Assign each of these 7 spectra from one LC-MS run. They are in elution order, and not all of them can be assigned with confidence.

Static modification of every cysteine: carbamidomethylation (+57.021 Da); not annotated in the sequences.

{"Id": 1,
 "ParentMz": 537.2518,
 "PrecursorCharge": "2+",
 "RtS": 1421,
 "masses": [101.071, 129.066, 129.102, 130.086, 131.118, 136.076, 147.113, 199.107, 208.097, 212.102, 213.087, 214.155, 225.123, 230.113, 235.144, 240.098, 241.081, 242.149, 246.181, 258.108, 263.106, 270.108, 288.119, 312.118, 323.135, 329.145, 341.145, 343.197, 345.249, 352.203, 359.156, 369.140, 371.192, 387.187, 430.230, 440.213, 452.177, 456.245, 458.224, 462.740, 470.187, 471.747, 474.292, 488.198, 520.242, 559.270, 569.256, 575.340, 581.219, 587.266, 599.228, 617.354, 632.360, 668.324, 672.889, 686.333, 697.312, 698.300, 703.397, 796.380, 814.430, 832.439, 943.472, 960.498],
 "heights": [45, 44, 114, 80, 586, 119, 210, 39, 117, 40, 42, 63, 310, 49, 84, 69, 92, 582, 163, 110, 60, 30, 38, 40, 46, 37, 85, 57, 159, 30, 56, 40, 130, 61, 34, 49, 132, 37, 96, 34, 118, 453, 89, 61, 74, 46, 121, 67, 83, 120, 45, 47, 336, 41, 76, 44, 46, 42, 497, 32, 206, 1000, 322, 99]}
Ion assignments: none
ID: no confident match
Several fragments fit a peptide of similar m/z: IQEAGTEVVK (2+, m/z 537.30): y_1 147.113, b_2 242.149, y_2 246.181, y_3 345.249, b_3 371.192, y_4 474.292, y_5 575.340, y_6 632.360, y_7 703.397, y_8 832.439, y_9 960.498

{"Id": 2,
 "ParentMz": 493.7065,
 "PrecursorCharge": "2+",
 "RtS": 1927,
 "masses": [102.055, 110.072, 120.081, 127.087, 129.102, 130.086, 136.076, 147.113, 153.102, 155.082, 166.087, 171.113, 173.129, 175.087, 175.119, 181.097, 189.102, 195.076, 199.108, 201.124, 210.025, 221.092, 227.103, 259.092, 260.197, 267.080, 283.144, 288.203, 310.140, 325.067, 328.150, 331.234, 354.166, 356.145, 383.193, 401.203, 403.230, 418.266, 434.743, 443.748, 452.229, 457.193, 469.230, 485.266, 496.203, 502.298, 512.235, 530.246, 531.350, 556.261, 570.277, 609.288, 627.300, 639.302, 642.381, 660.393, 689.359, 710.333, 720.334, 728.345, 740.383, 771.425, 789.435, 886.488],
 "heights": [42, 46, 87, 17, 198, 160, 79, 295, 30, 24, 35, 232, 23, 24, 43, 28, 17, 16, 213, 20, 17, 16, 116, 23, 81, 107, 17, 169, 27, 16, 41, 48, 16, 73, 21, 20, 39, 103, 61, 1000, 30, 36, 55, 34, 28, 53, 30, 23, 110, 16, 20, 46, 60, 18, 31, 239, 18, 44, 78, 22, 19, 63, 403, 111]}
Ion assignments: none
ID: not identified
Several fragments fit a peptide of similar m/z: TPEELSAIK (2+, m/z 494.27): y_1 147.113, b_2 199.108, y_2 260.197, b_3 328.150, y_3 331.234, y_4 418.266, b_4 457.193, y_5 531.350, b_5 570.277, y_6 660.393, b_7 728.345, y_7 789.435, y_8 886.488

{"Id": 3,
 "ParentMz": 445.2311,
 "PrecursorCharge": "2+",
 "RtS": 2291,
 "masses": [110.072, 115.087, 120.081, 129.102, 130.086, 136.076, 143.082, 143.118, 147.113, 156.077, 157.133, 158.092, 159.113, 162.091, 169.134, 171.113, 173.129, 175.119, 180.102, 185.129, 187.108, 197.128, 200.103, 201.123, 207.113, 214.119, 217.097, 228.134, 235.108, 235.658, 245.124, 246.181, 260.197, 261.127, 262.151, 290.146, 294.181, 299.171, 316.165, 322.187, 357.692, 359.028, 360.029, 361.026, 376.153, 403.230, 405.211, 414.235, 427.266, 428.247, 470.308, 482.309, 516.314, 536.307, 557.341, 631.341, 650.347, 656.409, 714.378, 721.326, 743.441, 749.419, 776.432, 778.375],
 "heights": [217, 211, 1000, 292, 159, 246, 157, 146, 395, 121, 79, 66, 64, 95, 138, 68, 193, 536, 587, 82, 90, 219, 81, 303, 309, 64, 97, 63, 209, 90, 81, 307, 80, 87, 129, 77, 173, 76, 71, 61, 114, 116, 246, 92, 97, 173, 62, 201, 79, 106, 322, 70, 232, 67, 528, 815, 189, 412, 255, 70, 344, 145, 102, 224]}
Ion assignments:
- y_1 +R, 175.119
- y_3 +DI, 403.230
- y_4 +L, 516.314
- b_2 +NV, 214.119
- y_1-NH3, 158.092
ID: NVCLDIR [65%] / none of these [35%]
Another precursor seems to contribute: FSVSPVVR (2+, m/z 445.76): b_2 235.108, y_4 470.308, y_5 557.341, y_6 656.409, y_7 743.441

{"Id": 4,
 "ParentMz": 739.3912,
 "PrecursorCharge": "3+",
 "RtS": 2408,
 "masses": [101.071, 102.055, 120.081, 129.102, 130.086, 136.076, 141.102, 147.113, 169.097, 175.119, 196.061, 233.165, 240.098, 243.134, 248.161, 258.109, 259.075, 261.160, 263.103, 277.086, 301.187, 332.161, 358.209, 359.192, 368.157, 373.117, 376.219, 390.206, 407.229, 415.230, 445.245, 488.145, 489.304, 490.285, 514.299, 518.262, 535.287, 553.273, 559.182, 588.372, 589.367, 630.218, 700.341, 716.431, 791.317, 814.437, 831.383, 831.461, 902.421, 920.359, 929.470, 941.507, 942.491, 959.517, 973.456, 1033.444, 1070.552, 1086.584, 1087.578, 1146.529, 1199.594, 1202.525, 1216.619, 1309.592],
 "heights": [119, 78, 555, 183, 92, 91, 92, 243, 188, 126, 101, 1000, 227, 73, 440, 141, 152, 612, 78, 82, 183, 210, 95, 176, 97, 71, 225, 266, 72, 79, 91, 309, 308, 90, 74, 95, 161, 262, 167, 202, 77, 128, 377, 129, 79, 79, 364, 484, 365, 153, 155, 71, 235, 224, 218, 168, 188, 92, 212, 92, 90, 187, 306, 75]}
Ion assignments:
- y_1 +K, 147.113
- y_10, 1086.584
- y_1-H2O, 129.102
- y_1-NH3, 130.086
- y_10-NH3++, 535.287
- imm. Q, 101.071
- imm. E, 102.055
ID: M[Oxidation]KDEQKQLLAEQENIIAAK [40%] / none of these [60%]
Another precursor seems to contribute: FLEQQNQVLETK (2+, m/z 738.89): y_2 248.161, b_2 261.160, y_4 490.285, b_4 518.262, y_7 831.461, y_8 959.517, y_9 1087.578, y_10 1216.619

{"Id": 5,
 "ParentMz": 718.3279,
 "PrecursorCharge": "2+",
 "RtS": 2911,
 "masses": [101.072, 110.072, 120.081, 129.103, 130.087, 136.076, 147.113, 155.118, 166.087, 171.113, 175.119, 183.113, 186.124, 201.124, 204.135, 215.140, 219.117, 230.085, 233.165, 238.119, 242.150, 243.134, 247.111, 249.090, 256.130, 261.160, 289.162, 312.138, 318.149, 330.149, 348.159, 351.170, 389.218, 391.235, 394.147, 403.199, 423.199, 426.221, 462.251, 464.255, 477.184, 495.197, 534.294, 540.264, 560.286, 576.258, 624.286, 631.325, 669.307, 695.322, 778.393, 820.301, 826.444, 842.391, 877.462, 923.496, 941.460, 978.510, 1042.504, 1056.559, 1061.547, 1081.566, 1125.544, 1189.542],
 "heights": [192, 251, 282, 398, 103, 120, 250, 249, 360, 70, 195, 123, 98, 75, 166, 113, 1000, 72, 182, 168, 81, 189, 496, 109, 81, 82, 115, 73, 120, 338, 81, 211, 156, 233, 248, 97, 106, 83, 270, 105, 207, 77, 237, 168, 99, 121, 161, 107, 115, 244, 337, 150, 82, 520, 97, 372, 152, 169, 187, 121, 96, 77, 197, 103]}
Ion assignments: none
ID: no confident match

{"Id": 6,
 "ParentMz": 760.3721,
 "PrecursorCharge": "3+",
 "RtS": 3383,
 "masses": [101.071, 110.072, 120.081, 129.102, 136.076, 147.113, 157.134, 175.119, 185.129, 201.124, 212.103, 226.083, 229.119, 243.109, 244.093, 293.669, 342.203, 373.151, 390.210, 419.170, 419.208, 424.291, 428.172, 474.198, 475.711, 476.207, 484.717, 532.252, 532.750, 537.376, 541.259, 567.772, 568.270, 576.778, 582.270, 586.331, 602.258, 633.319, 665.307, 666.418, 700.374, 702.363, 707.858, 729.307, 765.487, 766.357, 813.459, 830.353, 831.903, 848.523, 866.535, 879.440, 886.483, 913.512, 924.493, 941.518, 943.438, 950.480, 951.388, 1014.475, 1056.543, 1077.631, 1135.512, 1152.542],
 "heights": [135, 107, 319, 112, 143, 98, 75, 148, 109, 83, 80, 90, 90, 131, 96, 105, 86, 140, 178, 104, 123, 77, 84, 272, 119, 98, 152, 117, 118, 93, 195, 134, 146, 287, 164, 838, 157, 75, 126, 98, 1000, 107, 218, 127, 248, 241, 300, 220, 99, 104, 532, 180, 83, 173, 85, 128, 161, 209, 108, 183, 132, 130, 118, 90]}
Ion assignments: none
ID: none found
Several fragments fit a peptide of similar m/z: KPVVLEVTPGGFDQINPVTNR (3+, m/z 760.75): y_1 175.119, y_3 390.210, b_4 424.291, b_5 537.376, y_5 586.331, b_6 666.418, y_6 700.374, b_7 765.487, y_7 813.459, b_8 866.535, y_8 941.518, y_9 1056.543, b_11 1077.631

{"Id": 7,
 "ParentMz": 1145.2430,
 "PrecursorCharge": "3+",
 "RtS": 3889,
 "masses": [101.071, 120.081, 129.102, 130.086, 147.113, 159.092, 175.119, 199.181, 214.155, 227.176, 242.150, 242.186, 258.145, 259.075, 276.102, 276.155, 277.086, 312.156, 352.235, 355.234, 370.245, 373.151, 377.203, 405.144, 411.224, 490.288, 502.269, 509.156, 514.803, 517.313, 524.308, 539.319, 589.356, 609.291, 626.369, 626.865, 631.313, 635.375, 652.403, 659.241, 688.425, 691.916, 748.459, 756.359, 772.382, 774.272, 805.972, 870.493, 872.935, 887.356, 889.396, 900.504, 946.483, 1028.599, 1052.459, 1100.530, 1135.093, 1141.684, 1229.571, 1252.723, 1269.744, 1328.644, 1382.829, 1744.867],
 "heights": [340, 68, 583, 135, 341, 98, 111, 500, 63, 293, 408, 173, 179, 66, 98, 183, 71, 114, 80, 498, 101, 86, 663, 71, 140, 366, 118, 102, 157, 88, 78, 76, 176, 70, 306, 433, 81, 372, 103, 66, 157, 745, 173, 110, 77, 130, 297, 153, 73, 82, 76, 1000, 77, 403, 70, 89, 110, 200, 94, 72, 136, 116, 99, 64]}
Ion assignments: none
ID: none found

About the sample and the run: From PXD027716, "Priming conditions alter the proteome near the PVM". Sample origin: Mus musculus. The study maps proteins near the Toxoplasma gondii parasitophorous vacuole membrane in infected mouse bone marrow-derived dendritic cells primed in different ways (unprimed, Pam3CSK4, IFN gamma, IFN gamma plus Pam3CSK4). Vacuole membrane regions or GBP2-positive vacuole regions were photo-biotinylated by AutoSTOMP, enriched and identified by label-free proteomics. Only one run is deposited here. Methanol-fixed infected cells (2 h post-infection) stained for GBP2 and T. gondii; AutoSTOMP 2-photon photo-biotinylation of target regions; urea/SDS lysis, streptavidin bead enrichment, SDS elution, trypsin digestion; label-free LC-MS/MS on Q Exactive HF. Experimental condition: strain: T. gondii ME49 expressing GFP and luciferase; material: bone marrow-derived dendritic cells; treatment: Toxoplasma gondii infection; time: 2 h post-infection. Proteolytic enzyme: trypsin. Data were collected with HCD fragmentation on Q Exactive HF.